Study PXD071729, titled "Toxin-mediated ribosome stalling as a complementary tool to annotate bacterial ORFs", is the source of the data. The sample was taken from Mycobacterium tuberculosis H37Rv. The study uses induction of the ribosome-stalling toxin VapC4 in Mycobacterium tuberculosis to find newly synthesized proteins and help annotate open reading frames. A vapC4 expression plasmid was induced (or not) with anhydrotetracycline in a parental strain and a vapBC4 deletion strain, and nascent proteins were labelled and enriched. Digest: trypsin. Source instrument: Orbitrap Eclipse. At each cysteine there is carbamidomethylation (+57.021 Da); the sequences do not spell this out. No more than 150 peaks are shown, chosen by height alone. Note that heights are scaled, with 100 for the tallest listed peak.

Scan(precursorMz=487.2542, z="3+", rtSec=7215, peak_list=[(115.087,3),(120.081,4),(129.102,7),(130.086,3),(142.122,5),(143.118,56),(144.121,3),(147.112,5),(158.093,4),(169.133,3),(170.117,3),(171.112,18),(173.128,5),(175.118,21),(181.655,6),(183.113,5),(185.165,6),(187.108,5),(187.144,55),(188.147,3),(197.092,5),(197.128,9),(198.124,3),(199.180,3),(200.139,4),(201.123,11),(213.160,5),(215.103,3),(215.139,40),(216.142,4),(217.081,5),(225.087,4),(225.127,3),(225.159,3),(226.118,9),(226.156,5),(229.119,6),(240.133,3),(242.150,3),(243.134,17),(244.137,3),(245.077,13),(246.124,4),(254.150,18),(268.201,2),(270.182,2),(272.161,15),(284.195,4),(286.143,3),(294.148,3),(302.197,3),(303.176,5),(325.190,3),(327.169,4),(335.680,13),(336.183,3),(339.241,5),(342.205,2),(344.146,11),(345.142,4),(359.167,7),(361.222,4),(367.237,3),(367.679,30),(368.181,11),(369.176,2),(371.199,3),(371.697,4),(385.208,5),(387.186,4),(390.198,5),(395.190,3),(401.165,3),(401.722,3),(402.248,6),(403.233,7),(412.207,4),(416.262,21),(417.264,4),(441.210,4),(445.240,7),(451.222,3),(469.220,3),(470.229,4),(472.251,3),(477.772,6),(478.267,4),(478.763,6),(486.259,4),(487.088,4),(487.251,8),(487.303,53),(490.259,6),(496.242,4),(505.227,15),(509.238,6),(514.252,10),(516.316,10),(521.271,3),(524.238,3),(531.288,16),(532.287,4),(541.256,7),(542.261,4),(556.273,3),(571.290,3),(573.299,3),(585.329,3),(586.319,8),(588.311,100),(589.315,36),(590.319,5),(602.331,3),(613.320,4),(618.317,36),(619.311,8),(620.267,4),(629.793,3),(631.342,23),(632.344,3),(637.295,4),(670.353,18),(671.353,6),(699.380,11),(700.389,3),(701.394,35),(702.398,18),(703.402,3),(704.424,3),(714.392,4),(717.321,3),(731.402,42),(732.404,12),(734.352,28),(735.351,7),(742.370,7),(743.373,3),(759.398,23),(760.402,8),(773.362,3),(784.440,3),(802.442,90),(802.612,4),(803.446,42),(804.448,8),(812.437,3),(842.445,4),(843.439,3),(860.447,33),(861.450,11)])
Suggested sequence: VEDVLGLPQNTM[Oxidation]K
Estimated confidence: 90%
Also possible: none
Modified residues: oxidation on M12; Order taken from the database: V1-E2, V4-G6, N10-T11
Marked peaks: 367.679: y6^2+, 734.352: y6, 670.353: y6-CH4SO, 335.680: y6-CH4SO^2+, 368.181: y6^2+ isotope, 201.123: a2, 344.146: b3, 487.251: precursor^3+, 735.351: y6 isotope, 129.102: y1-H2O, 445.240: y4-CH4SO, 359.167: y6-NH3^2+, 509.238: y4, 671.353: y6-CH4SO isotope, 229.119: b2, 147.112: y1, 613.320: b6, 620.267: y5-NH3, 637.295: y5, 573.299: y5-CH4SO, 585.329: a6, 130.086: y1-NH3, 717.321: y6-NH3, 336.183: y6-CH4SO^2+ isotope, 294.148: y2
Probably co-isolated: AVTLGDLQR (2+, m/z 486.78): 171.112: b2, 175.118: y1, 272.161: b3, 303.176: y2, 416.262: y3, 531.288: y4, 588.311: y5, 701.394: y6, 802.442: y7